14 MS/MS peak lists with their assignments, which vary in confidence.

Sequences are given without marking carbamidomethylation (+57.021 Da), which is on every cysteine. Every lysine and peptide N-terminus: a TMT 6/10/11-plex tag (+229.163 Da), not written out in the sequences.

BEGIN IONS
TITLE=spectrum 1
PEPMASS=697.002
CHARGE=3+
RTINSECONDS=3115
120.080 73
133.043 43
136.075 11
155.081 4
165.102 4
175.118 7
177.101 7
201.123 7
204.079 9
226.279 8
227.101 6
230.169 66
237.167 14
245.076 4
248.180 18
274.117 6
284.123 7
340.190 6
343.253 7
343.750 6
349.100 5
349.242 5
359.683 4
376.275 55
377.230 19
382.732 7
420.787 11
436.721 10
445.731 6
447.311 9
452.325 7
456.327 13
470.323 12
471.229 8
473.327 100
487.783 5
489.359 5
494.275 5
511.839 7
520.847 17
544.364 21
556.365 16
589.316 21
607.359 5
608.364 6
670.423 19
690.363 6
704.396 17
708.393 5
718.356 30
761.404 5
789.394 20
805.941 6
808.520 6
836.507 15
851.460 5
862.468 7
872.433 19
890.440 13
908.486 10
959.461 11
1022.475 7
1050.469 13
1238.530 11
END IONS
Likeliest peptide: FPDEATCMGFCAPK
Estimated confidence: firm
Molecular formula: C86[13C]8H143N19[15N]2O26S3
Calculated mass: 2087.9884 Da
Backbone bonds with an ion: 11 of 13
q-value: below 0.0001
Protein match: Tissue factor pathway inhibitor 2 (TFPI2, P48307)
Protein positions: 139-152
Protein's organism: Homo sapiens
Order taken from the database: F1-D3
Marked peaks: 376.275 (y1) | 473.327 (y2) | 237.167 (y2 2+) | 544.364 (y3) | 704.396 (y4) | 851.460 (y5) | 908.486 (y6) | 589.316 (b3) | 718.356 (b4) | 789.394 (b5) | 890.440 (b6) | 1050.469 (b7) | 1238.530 (b9) | 872.433 (b6-H2O) | 349.242 (a1) | 690.363 (a4) | 761.404 (a5) | 1022.475 (a7) | 245.076 (int. DE) | 349.100 (int. CMG) | 120.080 (imm. F) | 133.043 (imm. C(cam)) | 230.169 (cleaved tag)

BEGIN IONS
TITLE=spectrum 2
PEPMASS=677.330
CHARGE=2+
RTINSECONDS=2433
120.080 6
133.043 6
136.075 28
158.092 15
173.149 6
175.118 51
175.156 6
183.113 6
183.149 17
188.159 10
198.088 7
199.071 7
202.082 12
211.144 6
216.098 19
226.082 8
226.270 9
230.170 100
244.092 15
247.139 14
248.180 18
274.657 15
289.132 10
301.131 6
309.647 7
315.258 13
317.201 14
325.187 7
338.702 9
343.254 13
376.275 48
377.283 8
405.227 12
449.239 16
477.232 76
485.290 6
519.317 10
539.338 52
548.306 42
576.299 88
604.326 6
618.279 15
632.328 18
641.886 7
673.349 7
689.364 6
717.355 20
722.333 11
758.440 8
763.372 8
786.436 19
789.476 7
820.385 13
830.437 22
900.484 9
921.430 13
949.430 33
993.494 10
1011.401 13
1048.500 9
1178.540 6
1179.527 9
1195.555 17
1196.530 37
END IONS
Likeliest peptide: ICEMGEVMR
Estimated confidence: firm
Molecular formula: C52[13C]4H97N14[15N]O17S3
Calculated mass: 1352.6454 Da
Backbone bonds with an ion: 7 of 8
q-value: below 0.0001
Protein match: Suppressor of IKBKE 1 (SIKE1, Q9BRV8)
Protein positions: 145-153
Protein's organism: Homo sapiens
Order taken from the database: C2-E3
Marked peaks: 175.118 (y1) | 405.227 (y3) | 722.333 (y6) | 1011.401 (y8) | 343.254 (b1) | 632.328 (b3) | 763.372 (b4) | 820.385 (b5) | 949.430 (b6) | 1048.500 (b7) | 1179.527 (b8) | 158.092 (y1-NH3) | 289.132 (y2-NH3) | 315.258 (a1) | 604.326 (a3) | 921.430 (a6) | 133.043 (imm. C(cam)) | 230.170 (cleaved tag)

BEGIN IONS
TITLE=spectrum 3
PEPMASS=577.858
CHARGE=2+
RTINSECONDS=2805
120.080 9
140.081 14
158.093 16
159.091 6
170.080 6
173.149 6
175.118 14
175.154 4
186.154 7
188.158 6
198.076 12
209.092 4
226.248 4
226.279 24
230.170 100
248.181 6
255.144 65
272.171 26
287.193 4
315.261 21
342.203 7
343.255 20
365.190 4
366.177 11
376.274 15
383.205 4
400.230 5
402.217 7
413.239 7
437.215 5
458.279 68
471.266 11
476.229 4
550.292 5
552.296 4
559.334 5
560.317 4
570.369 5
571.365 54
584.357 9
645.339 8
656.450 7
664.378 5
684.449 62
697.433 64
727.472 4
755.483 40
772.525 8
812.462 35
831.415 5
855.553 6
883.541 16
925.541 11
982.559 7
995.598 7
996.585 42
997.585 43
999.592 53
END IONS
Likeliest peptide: IDLLAQPR
Estimated confidence: firm
Molecular formula: C49[13C]4H92N13[15N]O14
Calculated mass: 1153.7022 Da
Backbone bonds with an ion: 7 of 7
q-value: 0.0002
Protein match: Centrosomal protein of 170 kDa (CEP170, Q5SW79)
Protein positions: 1147-1154
Protein's organism: Homo sapiens
Order taken from the database: none
Marked peaks: 175.118 (y1) | 272.171 (y2) | 400.230 (y3) | 471.266 (y4) | 584.357 (y5) | 697.433 (y6) | 812.462 (y7) | 343.255 (b1) | 458.279 (b2) | 571.365 (b3) | 684.449 (b4) | 755.483 (b5) | 883.541 (b6) | 158.093 (y1-NH3) | 255.144 (y2-NH3) | 383.205 (y3-NH3) | 315.261 (a1) | 656.450 (a4) | 855.553 (a6) | 342.203 (int. DLL) | 413.239 (int. DLLA) | 230.170 (cleaved tag)

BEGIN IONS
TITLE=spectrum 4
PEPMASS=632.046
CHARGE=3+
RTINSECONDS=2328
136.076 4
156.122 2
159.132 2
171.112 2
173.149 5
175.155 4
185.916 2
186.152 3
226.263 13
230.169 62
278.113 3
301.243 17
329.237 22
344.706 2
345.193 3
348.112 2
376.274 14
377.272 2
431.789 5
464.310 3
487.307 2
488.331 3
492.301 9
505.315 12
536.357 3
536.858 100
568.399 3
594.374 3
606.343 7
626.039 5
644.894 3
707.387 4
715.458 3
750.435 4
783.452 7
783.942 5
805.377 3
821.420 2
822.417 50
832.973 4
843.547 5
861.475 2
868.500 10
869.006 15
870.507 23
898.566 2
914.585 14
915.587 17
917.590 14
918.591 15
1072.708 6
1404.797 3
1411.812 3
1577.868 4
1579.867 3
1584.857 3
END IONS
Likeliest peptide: VYNTDPLKEK
Estimated confidence: firm
Molecular formula: C78[13C]12H147N16[15N]3O24
Calculated mass: 1893.1180 Da
Backbone bonds with an ion: 9 of 9
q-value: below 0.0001
Protein match: WD repeat domain phosphoinositide-interacting protein 3 (WDR45B, Q5MNZ6)
Protein positions: 35-44
Protein's organism: Homo sapiens
Order taken from the database: none
Marked peaks: 376.274 (y1) | 505.315 (y2) | 431.789 (y3 2+) | 488.331 (y4 2+) | 1072.708 (y5) | 536.858 (y5 2+) | 594.374 (y6 2+) | 644.894 (y7 2+) | 783.452 (y9 2+) | 329.237 (b1) | 492.301 (b2) | 606.343 (b3) | 707.387 (b4) | 822.417 (b5) | 487.307 (y2-H2O) | 301.243 (a1) | 626.039 (prec-H2O 3+) | 278.113 (int. YN) | 568.399 (int. PLK) | 136.076 (imm. Y) | 230.169 (cleaved tag)

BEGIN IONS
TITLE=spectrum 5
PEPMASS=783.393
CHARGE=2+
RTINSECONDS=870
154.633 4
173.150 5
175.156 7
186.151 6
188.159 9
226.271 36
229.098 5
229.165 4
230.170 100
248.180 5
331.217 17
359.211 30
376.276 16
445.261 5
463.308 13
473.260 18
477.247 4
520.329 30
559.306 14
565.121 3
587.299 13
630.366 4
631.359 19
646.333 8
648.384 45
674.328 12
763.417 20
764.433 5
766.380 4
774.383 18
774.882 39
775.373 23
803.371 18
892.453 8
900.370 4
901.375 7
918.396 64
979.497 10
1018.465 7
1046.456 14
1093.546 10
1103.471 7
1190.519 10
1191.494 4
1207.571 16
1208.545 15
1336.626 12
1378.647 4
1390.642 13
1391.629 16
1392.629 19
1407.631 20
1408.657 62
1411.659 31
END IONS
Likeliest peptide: ENNSEDQGSK
Estimated confidence: firm
Molecular formula: C57[13C]8H106N16[15N]2O26
Calculated mass: 1564.7735 Da
Backbone bonds with an ion: 9 of 9
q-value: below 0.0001
Protein match: Protein PRRC2C (PRRC2C, Q9Y520)
Protein positions: 347-356
Protein's organism: Homo sapiens
Order taken from the database: none
Marked peaks: 376.276 (y1) | 463.308 (y2) | 520.329 (y3) | 648.384 (y4) | 763.417 (y5) | 892.453 (y6) | 979.497 (y7) | 1093.546 (y8) | 1207.571 (y9) | 359.211 (b1) | 473.260 (b2) | 587.299 (b3) | 674.328 (b4) | 803.371 (b5) | 918.396 (b6) | 1046.456 (b7) | 1103.471 (b8) | 1190.519 (b9) | 630.366 (y4-H2O) | 631.359 (y4-NH3) | 901.375 (b6-NH3) | 331.217 (a1) | 445.261 (a2) | 559.306 (a3) | 646.333 (a4) | 775.373 (a5) | 1018.465 (a7) | 774.383 (prec-H2O 2+) | 774.882 (prec-NH3 2+) | 230.170 (cleaved tag)

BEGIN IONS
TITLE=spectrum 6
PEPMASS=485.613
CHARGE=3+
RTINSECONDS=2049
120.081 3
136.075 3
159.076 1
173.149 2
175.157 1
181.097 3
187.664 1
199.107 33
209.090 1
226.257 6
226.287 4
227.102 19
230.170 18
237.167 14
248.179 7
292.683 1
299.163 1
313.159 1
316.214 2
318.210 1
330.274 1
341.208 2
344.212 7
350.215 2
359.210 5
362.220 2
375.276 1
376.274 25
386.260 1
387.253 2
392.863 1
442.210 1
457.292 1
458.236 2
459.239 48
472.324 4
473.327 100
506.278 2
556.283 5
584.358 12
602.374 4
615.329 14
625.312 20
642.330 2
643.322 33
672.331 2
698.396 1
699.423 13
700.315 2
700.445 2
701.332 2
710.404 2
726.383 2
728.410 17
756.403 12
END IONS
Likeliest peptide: NDPSLPEPK
Estimated confidence: firm
Molecular formula: C59[13C]8H109N13[15N]2O20
Calculated mass: 1453.8182 Da
Backbone bonds with an ion: 7 of 8
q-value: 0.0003
Protein match: Asparagine--tRNA ligase, cytoplasmic (NARS1, O43776)
Protein positions: 105-113
Protein's organism: Homo sapiens
Order taken from the database: P3-S4
Marked peaks: 376.274 (y1) | 473.327 (y2) | 237.167 (y2 2+) | 602.374 (y3) | 699.423 (y4) | 350.215 (y4 2+) | 344.212 (b1) | 459.239 (b2) | 643.322 (b4) | 756.403 (b5) | 584.358 (y3-H2O) | 292.683 (y3-H2O 2+) | 341.208 (y4-H2O 2+) | 442.210 (b2-NH3) | 625.312 (b4-H2O) | 316.214 (a1) | 615.329 (a4) | 728.410 (a5) | 199.107 (int. PE-CO) | 209.090 (int. PE-H2O) | 227.102 (int. PE) | 230.170 (cleaved tag)

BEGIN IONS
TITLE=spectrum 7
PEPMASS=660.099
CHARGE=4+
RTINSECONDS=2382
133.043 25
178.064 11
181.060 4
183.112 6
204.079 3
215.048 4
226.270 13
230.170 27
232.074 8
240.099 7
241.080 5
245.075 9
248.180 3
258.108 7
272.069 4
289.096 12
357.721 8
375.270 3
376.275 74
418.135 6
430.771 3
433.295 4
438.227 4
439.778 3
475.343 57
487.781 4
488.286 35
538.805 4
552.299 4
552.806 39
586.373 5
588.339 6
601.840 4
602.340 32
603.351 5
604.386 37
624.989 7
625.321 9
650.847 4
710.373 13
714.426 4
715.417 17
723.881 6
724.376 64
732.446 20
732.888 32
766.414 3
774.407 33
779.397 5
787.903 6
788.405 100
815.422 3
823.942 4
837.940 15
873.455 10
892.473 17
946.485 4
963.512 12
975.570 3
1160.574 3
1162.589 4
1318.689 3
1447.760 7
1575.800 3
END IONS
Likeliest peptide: WKSDEVDEQVACQEVK
Estimated confidence: firm
Molecular formula: C106[13C]12H188N25[15N]3O37S
Calculated mass: 2636.3725 Da
Backbone bonds with an ion: 13 of 15
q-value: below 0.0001
Protein match: A-kinase anchor protein 12 (AKAP12, Q02952)
Protein positions: 1510-1525
Protein's organism: Homo sapiens
Order taken from the database: W1-S3
Marked peaks: 376.275 (y1) | 475.343 (y2) | 604.386 (y3) | 732.446 (y4) | 892.473 (y5) | 963.512 (y6) | 430.771 (b3 2+) | 975.570 (b4) | 488.286 (b4 2+) | 552.806 (b5 2+) | 602.340 (b6 2+) | 1318.689 (b7) | 724.376 (b8 2+) | 1575.800 (b9) | 788.405 (b9 2+) | 837.940 (b10 2+) | 873.455 (b11 2+) | 586.373 (y3-H2O) | 714.426 (y4-H2O) | 715.417 (y4-NH3) | 357.721 (y4-H2O 2+) | 438.227 (y5-NH3 2+) | 946.485 (y6-NH3) | 650.847 (b7-H2O 2+) | 779.397 (b9-H2O 2+) | 204.079 (int. AC-CO) | 232.074 (int. AC) | 240.099 (int. EQ-H2O) | 245.075 (int. DE) | 258.108 (int. EQ) | 289.096 (int. CQ) | 418.135 (int. CQE) | 133.043 (imm. C(cam)) | 230.170 (cleaved tag)

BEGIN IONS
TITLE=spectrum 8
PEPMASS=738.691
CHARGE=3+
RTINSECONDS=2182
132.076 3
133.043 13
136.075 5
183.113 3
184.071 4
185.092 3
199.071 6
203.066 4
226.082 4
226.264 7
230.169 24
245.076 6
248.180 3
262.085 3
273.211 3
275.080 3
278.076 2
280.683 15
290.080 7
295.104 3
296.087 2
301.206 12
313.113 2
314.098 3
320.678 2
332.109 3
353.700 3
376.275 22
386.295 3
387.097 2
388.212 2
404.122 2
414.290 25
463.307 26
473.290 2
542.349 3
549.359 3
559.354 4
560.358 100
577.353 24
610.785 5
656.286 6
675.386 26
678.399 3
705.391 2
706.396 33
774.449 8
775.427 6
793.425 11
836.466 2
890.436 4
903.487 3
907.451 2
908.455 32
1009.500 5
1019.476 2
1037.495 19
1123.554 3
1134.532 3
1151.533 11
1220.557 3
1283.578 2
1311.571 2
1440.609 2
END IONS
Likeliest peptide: ALYESDENCEVDPSK
Estimated confidence: firm
Molecular formula: C88[13C]8H150N20[15N]2O35S
Calculated mass: 2213.0564 Da
Backbone bonds with an ion: 14 of 14
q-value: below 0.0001
Order taken from the database: none
Marked peaks: 376.275 (y1) | 463.307 (y2) | 560.358 (y3) | 280.683 (y3 2+) | 675.386 (y4) | 774.449 (y5) | 903.487 (y6) | 301.206 (b1) | 414.290 (b2) | 577.353 (b3) | 706.396 (b4) | 793.425 (b5) | 908.455 (b6) | 1037.495 (b7) | 1151.533 (b8) | 1311.571 (b9) | 1440.609 (b10) | 542.349 (y3-H2O) | 890.436 (b6-H2O) | 1019.476 (b7-H2O) | 273.211 (a1) | 386.295 (a2) | 549.359 (a3) | 678.399 (a4) | 1009.500 (a7) | 1283.578 (a9) | 185.092 (int. PS) | 203.066 (int. SD) | 245.076 (int. DE) | 262.085 (int. CE-CO) | 275.080 (int. NC) | 290.080 (int. CE) | 314.098 (int. ESD-H2O) | 332.109 (int. ESD) | 404.122 (int. ENC) | 133.043 (imm. C(cam)) | 136.075 (imm. Y) | 230.169 (cleaved tag)

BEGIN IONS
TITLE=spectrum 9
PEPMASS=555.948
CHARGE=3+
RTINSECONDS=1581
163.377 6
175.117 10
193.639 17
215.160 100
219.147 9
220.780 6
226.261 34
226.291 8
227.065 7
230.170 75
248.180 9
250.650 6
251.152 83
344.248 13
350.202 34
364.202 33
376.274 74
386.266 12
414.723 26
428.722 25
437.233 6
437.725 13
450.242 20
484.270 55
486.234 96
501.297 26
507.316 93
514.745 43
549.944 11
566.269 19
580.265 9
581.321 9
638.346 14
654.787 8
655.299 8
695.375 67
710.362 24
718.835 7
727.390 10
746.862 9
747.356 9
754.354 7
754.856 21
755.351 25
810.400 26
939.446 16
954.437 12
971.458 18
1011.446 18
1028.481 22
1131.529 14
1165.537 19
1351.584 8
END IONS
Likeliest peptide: RDPEEDGMMK
Estimated confidence: firm
Molecular formula: C63[13C]8H118N16[15N]2O23S2
Calculated mass: 1664.8268 Da
Backbone bonds with an ion: 8 of 9
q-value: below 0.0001
Protein match: Cohesin subunit SA-2 (STAG2, Q8N3U4)
Protein positions: 440-449
Protein's organism: Homo sapiens
Order taken from the database: P3-E4
Marked peaks: 376.274 (y1) | 507.316 (y2) | 695.375 (y4) | 810.400 (y5) | 939.446 (y6) | 1165.537 (y8) | 386.266 (b1) | 193.639 (b1 2+) | 501.297 (b2) | 251.152 (b2 2+) | 727.390 (b4) | 364.202 (b4 2+) | 428.722 (b5 2+) | 971.458 (b6) | 486.234 (b6 2+) | 1028.481 (b7) | 514.745 (b7 2+) | 580.265 (b8 2+) | 484.270 (b2-NH3) | 581.321 (b3-NH3) | 710.362 (b4-NH3) | 954.437 (b6-NH3) | 1011.446 (b7-NH3) | 549.944 (prec-H2O 3+) | 230.170 (cleaved tag)

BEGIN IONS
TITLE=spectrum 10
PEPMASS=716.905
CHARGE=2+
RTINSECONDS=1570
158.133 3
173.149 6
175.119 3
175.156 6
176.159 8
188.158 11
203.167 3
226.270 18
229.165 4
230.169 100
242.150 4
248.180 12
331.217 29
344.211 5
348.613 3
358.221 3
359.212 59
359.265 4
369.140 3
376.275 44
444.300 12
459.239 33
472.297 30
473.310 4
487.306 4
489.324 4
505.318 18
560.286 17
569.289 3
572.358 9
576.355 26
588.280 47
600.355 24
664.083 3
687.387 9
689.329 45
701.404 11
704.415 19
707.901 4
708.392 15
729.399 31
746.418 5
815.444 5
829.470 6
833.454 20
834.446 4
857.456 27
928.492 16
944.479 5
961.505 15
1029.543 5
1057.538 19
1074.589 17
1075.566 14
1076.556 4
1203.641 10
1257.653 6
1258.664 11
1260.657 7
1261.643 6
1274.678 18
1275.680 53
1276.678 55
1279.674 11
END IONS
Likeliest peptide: ELQEQAEK
Estimated confidence: firm
Molecular formula: C56[13C]8H107N13[15N]2O21
Calculated mass: 1431.7975 Da
Backbone bonds with an ion: 7 of 7
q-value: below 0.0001
Protein match: Deubiquitinating protein VCPIP1 (VCPIP1, Q96JH7)
Protein positions: 884-891
Protein's organism: Homo sapiens
Order taken from the database: none
Marked peaks: 376.275 (y1) | 505.318 (y2) | 576.355 (y3) | 704.415 (y4) | 833.454 (y5) | 961.505 (y6) | 1074.589 (y7) | 359.212 (b1) | 472.297 (b2) | 600.355 (b3) | 729.399 (b4) | 857.456 (b5) | 928.492 (b6) | 1057.538 (b7) | 487.306 (y2-H2O) | 687.387 (y4-NH3) | 815.444 (y5-H2O) | 944.479 (y6-NH3) | 331.217 (a1) | 444.300 (a2) | 572.358 (a3) | 701.404 (a4) | 1029.543 (a7) | 707.901 (prec-H2O 2+) | 708.392 (prec-NH3 2+) | 242.150 (int. LQ) | 230.169 (cleaved tag)

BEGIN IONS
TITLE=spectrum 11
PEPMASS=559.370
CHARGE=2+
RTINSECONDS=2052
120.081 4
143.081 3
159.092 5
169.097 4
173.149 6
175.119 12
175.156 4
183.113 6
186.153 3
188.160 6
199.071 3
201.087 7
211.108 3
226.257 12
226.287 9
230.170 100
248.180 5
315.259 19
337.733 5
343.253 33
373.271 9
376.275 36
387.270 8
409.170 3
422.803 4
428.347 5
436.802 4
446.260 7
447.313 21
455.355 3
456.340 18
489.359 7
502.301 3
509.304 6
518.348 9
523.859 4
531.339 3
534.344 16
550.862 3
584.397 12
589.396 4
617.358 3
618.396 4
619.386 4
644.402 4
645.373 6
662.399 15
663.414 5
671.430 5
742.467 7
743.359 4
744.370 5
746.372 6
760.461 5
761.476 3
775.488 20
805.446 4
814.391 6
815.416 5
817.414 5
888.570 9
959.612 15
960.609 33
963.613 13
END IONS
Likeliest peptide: LVAASAK
Estimated confidence: fair
Marked peaks: 376.275 (y1) | 447.313 (y2) | 534.344 (y3) | 775.488 (y6) | 343.253 (b1) | 584.397 (b4) | 671.430 (b5) | 742.467 (b6) | 315.259 (a1) | 550.862 (prec-NH3 2+) | 230.170 (cleaved tag)

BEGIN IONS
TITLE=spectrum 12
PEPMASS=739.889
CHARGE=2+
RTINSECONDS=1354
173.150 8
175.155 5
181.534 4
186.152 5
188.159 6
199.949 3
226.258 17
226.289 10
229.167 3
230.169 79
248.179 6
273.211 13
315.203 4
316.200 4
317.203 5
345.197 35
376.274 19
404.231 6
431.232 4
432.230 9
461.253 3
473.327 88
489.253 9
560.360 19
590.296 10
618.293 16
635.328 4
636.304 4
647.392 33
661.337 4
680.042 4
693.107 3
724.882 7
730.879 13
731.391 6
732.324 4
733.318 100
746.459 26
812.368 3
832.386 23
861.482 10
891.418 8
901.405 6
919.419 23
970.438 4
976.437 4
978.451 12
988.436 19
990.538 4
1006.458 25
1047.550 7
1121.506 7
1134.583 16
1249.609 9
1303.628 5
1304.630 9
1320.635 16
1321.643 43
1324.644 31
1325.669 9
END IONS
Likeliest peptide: DSGEDVSSPK
Estimated confidence: firm
Molecular formula: C56[13C]8H105N13[15N]2O24
Calculated mass: 1477.7666 Da
Backbone bonds with an ion: 9 of 9
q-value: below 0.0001
Protein match: von Willebrand factor A domain-containing protein 8 (VWA8, A3KMH1)
Protein positions: 1543-1552
Protein's organism: Homo sapiens
Order taken from the database: none
Marked peaks: 376.274 (y1) | 473.327 (y2) | 560.360 (y3) | 647.392 (y4) | 746.459 (y5) | 861.482 (y6) | 990.538 (y7) | 1047.550 (y8) | 1134.583 (y9) | 345.197 (b1) | 432.230 (b2) | 489.253 (b3) | 618.293 (b4) | 733.318 (b5) | 832.386 (b6) | 919.419 (b7) | 1006.458 (b8) | 901.405 (b7-H2O) | 988.436 (b8-H2O) | 317.203 (a1) | 404.231 (a2) | 461.253 (a3) | 590.296 (a4) | 978.451 (a8) | 730.879 (prec-H2O 2+) | 230.169 (cleaved tag)

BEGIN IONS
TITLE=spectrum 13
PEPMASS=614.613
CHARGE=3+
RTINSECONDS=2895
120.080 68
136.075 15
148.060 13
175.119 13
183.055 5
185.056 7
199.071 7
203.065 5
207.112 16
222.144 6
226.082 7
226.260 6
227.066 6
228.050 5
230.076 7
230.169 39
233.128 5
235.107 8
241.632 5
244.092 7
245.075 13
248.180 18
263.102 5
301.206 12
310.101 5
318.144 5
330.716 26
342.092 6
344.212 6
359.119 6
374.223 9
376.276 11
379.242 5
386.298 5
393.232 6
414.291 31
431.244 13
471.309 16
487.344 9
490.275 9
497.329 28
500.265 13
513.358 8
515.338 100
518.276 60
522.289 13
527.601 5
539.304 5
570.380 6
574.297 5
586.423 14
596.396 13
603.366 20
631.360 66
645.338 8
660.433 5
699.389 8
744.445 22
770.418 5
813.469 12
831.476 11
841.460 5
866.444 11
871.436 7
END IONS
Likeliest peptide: NSSLLSFDNEDENE
Estimated confidence: firm
Molecular formula: C73[13C]4H117N18[15N]O33
Calculated mass: 1840.8166 Da
Backbone bonds with an ion: 7 of 13
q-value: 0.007
Protein match: Uncharacterized protein KIAA1143 (KIAA1143, Q96AT1)
Protein positions: 141-154
Protein's organism: Homo sapiens
Order taken from the database: F7-N13
Marked peaks: 148.060 (y1) | 344.212 (b1) | 431.244 (b2) | 518.276 (b3) | 631.360 (b4) | 744.445 (b5) | 831.476 (b6) | 244.092 (y2-H2O) | 245.075 (y2-NH3) | 500.265 (b3-H2O) | 813.469 (b6-H2O) | 603.366 (a4) | 359.119 (int. DNE) | 120.080 (imm. F) | 230.169 (cleaved tag)

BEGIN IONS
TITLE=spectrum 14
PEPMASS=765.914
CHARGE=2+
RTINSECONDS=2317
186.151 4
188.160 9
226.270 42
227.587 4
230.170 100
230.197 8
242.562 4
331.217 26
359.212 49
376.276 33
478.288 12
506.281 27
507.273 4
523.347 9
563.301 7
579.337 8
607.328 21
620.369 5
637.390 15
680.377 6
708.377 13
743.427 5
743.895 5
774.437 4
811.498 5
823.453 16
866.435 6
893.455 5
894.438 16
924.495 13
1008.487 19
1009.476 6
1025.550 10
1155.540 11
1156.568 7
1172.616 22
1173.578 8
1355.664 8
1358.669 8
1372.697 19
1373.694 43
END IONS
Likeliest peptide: EFTTGENFK
Estimated confidence: firm
Molecular formula: C64[13C]8H109N13[15N]2O21
Calculated mass: 1529.8132 Da
Backbone bonds with an ion: 7 of 8
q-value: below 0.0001
Protein match: Sulfhydryl oxidase 2 (QSOX2, Q6ZRP7)
Protein positions: 151-159
Protein's organism: Homo sapiens
Order taken from the database: G5-E6
Marked peaks: 376.276 (y1) | 523.347 (y2) | 637.390 (y3) | 823.453 (y5) | 924.495 (y6) | 1025.550 (y7) | 1172.616 (y8) | 359.212 (b1) | 506.281 (b2) | 607.328 (b3) | 708.377 (b4) | 894.438 (b6) | 1008.487 (b7) | 1155.540 (b8) | 620.369 (y3-NH3) | 331.217 (a1) | 478.288 (a2) | 579.337 (a3) | 680.377 (a4) | 230.170 (cleaved tag)

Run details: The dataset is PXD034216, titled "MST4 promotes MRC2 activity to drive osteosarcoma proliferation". Biological source: Homo sapiens. Recorded for this sample: strain: SaOS-2; material: osteosarcoma cells; tmt mix: MST4 overexpression and empty vector control, three replicates each. Proteolytic enzyme: trypsin. Recorded with HCD fragmentation (instrument: Orbitrap Fusion).